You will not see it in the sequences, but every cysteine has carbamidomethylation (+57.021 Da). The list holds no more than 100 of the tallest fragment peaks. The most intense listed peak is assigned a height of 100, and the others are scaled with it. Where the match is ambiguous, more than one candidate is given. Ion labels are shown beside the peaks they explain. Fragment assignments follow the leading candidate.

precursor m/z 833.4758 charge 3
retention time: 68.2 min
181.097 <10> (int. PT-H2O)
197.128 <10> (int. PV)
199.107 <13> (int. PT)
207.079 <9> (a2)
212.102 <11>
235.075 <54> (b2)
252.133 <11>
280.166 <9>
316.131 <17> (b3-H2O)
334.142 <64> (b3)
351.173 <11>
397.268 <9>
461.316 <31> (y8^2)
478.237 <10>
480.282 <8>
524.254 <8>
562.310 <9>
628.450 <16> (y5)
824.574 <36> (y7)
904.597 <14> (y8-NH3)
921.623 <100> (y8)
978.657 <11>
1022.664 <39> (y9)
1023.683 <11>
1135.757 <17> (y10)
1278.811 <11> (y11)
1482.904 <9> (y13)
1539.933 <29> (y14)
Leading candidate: M(ox)SVQPTVSLGGFE(me)ITPPVVLRLK
Confidence: 0.40
Lower-ranked matches: something else (confidence 0.60)
Observed mass: 2497.406 Da

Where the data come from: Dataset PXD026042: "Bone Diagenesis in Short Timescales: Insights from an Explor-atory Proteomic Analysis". organism=Rattus rattus. Recorded for this sample: material: limb bone; extract: acid-insoluble guanidine hydrochloride extract. Digested with trypsin. The spectra were recorded on Q Exactive HF.